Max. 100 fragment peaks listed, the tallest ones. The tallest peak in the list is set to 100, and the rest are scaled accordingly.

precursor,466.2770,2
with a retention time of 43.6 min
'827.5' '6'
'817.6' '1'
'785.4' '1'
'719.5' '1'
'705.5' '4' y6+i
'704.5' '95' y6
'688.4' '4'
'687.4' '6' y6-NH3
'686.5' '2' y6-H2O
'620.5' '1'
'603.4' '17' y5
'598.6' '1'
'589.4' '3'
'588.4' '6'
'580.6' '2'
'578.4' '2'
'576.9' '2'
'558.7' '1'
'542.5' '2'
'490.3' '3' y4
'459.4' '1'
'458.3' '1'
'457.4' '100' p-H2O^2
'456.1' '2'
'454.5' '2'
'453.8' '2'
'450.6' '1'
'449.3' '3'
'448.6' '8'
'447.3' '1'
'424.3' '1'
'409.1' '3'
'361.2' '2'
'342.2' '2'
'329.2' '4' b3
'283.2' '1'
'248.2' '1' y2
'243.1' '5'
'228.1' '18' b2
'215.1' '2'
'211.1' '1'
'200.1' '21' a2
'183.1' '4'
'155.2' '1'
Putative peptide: NLTLELTK
Certainty: 99%
Modified residues: none
Chemical formula: C41H74N10O14
Matched intensity: 77%
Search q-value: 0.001
From protein: Diguanylate cyclase (GGDEF) domain-containing protein (SAMN02745229_02668, A0A1M5ZTX6)
Protein's organism: Butyrivibrio fibrisolvens
Measured neutral mass: 930.539 Da
Residues the ladder does not order: N1-L2, E5-L6, T7-K8

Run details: Recorded for this sample: medium: YCFA medium. Enzyme: trypsin. Which fragmentation method? CID. Fragment tolerance: 0.5 m/z.